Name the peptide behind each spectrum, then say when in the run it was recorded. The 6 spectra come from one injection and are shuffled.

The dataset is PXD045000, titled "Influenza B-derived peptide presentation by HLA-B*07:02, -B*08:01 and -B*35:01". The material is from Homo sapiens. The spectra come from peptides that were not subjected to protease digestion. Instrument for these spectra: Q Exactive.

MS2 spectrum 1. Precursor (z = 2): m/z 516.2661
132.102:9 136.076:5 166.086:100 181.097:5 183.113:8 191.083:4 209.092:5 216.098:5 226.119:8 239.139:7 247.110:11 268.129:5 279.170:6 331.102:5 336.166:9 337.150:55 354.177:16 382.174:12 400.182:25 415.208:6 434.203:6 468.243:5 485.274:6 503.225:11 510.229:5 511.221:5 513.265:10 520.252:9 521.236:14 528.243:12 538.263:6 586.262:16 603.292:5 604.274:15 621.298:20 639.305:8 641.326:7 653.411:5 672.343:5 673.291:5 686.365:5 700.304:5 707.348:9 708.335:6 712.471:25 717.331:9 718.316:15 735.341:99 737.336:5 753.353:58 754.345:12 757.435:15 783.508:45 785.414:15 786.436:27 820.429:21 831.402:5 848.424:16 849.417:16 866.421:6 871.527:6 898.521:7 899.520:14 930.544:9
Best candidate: QPQPSTNIF (confident)
Marked peaks: 166.086 y1 | 735.341 b7-H2O | 753.353 b7 | 337.150 b3-NH3 | 400.182 internal PSTN | 621.298 b6-H2O | 849.417 b8-NH3 | 354.177 b3 | 848.424 b8-H2O | 521.236 b5-NH3 | 513.265 internal PSTNI | 336.166 b3-H2O | 520.252 b5-H2O | 226.119 b2 | 639.305 b6 | 279.170 y2 | 434.203 b4-NH3 | 538.263 b5 | 209.092 b2-NH3 | 216.098 internal TN
Probably co-isolated: VM[Oxidation]APRTLLL (2+, m/z 515.31): 132.102 y1 | 247.110 b2 | 712.471 y6 | 783.508 y7 | 898.521 b8 | 930.544 y8
Recorded at 50.6 min

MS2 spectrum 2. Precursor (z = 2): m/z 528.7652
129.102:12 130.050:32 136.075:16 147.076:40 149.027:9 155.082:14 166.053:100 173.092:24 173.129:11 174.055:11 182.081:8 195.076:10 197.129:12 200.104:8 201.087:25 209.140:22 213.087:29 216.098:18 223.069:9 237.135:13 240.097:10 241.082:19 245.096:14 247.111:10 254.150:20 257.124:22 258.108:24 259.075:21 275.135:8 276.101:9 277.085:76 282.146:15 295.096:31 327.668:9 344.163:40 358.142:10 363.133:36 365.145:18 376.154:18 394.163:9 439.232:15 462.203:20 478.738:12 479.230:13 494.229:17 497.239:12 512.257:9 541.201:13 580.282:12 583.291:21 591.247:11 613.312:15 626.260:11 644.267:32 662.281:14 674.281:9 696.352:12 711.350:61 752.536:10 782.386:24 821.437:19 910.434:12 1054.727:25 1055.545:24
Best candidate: M[Oxidation]PVPAAAGAQQ (confident)
Marked peaks: 711.350 b8 | 147.076 y1 | 344.163 b3 | 130.050 y1-NH3 | 258.108 y2-NH3 | 782.386 b9 | 257.124 y2-H2O | 583.291 b6 | 439.232 internal PAAAGA | 245.096 b2 | 512.257 b5 | 200.104 internal AAG | 275.135 y2
Recorded at 27.8 min

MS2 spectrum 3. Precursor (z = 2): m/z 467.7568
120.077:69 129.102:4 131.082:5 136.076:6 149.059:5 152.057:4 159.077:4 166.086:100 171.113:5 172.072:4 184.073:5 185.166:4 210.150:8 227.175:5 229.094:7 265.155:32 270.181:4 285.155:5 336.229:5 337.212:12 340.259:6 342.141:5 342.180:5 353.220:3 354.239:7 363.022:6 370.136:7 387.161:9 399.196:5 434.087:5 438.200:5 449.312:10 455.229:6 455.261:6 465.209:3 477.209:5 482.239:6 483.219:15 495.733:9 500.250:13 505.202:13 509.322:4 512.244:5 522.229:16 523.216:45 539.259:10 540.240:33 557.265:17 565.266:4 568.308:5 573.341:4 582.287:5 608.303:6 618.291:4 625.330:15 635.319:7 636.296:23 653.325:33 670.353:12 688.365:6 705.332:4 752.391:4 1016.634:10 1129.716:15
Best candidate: SANNLGIVF (confident)
Marked peaks: 166.086 y1 | 653.325 b7-NH3 | 540.240 b6-NH3 | 265.155 y2 | 557.265 b6 | 483.219 b5-NH3 | 500.250 b5 | 670.353 b7 | 539.259 b6-H2O | 387.161 b4 | 229.094 internal NN | 370.136 b4-NH3 | 482.239 b5-H2O | 171.113 internal LG | 285.155 internal NLG | 131.082 a2 | 399.196 internal NNLG | 342.180 internal NNL | 159.077 b2 | 270.181 internal GIV | 752.391 b8-NH3
Recorded at 67.3 min

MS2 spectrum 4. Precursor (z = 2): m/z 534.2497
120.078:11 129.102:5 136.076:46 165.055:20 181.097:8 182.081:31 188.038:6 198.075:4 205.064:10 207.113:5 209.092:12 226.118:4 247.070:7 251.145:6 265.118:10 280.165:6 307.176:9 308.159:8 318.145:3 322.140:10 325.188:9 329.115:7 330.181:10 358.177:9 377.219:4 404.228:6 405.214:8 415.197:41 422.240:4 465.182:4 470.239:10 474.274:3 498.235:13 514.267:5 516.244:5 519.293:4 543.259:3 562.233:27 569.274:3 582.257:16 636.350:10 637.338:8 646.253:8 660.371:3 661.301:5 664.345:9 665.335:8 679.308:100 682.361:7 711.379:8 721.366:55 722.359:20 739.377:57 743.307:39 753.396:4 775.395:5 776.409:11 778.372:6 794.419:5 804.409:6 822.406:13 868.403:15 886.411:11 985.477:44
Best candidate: QPVPPYGM[Oxidation]Y (confident)
Marked peaks: 679.308 y6-CH4SO | 739.377 b7 | 721.366 b7-H2O | 136.076 imm. Y | 415.197 internal PPYG | 743.307 y6 | 182.081 y1 | 562.233 internal PPYGM[Oxidation] | 582.257 y5-CH4SO | 868.403 b8-H2O | 209.092 b2-NH3 | 886.411 b8 | 265.118 y2-CH4SO | 322.140 y3-CH4SO | 205.064 internal GM[Oxidation] | 664.345 b6-H2O | 307.176 b3-H2O | 325.188 b3 | 358.177 internal PPY | 665.335 b6-NH3 | 646.253 y5 | 711.379 a7 | 308.159 b3-NH3 | 405.214 b4-NH3 | 329.115 y2 | 682.361 b6 | 404.228 b4-H2O | 778.372 y7-CH4SO | 465.182 internal PYGM[Oxidation] | 226.118 b2 | 519.293 b5 | 422.240 b4 | 318.145 internal PYG
Recorded at 46.1 min

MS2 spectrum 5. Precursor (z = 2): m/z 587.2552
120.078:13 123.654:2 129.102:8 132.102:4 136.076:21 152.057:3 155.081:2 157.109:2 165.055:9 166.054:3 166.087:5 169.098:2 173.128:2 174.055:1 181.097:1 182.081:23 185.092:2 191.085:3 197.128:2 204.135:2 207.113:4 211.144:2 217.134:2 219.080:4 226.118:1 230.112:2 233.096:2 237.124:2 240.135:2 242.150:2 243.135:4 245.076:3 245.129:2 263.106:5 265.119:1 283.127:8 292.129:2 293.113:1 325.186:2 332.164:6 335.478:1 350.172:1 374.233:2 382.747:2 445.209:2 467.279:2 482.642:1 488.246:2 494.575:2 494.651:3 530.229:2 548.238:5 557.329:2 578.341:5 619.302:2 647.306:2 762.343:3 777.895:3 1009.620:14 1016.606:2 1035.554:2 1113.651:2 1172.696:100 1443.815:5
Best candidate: M[Oxidation]ALTDVDETY (confident)
Marked peaks: 182.081 y1 | 136.076 imm. Y | 283.127 y2 | 332.164 b3 | 548.238 b5 | 219.080 b2 | 191.085 a2 | 647.306 b6 | 155.081 b2-CH4SO | 530.229 b5-H2O | 265.119 y2-H2O
Recorded at 48.6 min

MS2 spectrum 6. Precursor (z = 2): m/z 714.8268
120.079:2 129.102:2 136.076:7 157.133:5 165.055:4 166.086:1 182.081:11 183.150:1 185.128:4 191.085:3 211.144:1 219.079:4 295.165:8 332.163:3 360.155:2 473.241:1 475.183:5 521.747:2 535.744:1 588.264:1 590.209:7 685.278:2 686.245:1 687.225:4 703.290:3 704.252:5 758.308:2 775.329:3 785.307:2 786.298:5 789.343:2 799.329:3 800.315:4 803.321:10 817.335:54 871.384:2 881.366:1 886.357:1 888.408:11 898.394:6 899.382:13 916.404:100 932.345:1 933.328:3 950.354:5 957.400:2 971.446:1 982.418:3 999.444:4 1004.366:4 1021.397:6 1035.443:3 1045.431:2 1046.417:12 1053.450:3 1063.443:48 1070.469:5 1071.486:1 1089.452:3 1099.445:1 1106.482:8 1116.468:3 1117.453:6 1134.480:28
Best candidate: LPFDDDNVM[Oxidation]ALY (confident)
Marked peaks: 916.404 b8 | 817.335 b7 | 1063.443 b9 | 1134.480 b10 | 899.382 b8-NH3 | 1046.417 b9-NH3 | 888.408 a8 | 182.081 y1 | 295.165 y2 | 1106.482 a10 | 590.209 internal PFDDD | 136.076 imm. Y | 1117.453 b10-NH3 | 898.394 b8-H2O | 704.252 internal PFDDDN | 475.183 internal PFDD | 157.133 internal AL-CO | 800.315 b7-NH3 | 219.079 internal M[Oxidation]A | 999.444 b9-CH4SO | 185.128 internal AL | 703.290 b6 | 191.085 internal M[Oxidation]A-CO | 1116.468 b10-H2O | 332.163 internal M[Oxidation]AL | 1035.443 a9 | 799.329 b7-H2O | 360.155 internal PFD | 1045.431 b9-H2O | 685.278 b6-H2O | 789.343 a7 | 120.079 imm. F | 588.264 b5 | 211.144 b2 | 183.150 a2 | 473.241 b4
Recorded at 74.3 min